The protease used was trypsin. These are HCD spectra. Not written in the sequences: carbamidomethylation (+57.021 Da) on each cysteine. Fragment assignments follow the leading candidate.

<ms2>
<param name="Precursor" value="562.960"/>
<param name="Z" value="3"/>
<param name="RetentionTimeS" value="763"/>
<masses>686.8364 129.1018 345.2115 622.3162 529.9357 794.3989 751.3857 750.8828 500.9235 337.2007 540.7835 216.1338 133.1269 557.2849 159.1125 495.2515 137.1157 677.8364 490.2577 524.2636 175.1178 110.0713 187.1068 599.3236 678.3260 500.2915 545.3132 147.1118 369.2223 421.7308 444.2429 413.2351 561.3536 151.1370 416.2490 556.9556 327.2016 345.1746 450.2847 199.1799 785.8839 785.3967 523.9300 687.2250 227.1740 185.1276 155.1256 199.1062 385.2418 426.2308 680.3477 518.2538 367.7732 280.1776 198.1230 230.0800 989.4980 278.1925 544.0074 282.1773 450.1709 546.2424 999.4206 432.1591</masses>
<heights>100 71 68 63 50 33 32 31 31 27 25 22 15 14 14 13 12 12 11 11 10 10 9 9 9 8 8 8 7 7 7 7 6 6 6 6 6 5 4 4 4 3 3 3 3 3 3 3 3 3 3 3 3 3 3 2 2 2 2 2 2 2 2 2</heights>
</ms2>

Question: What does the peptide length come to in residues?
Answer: 14 residues long.

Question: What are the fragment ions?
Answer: y1 +R at 175.1178, y5 at 599.3236, y7^2 +SR at 421.7308, y8^2 +H at 490.2577, y9^2 +T at 540.7835, y10^2 +Y at 622.3162, y11^2 +E at 686.8364, y12^2 +K at 750.8828, y12^3 at 500.9235, y13^2 +S at 794.3989, y13^3 at 529.9357, b2 +VS at 187.1068, b4 +KE at 444.2429, y11-H2O^2 at 677.8364, y11-NH3^2 at 678.3260, y13-H2O^2 at 785.3967, y13-NH3^2 at 785.8839, b4-H2O at 426.2308, a2 at 159.1125, a4 at 416.2490, parent-H2O^3 at 556.9556, parent-NH3^3 at 557.2849, internal SK-H2O at 198.1230, internal SK at 216.1338, internal SKE at 345.1746, imm(H) at 110.0713, y12^2 iso1 at 751.3857

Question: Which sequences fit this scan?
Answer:
#1 VSKEYTHSRPQAQR	99%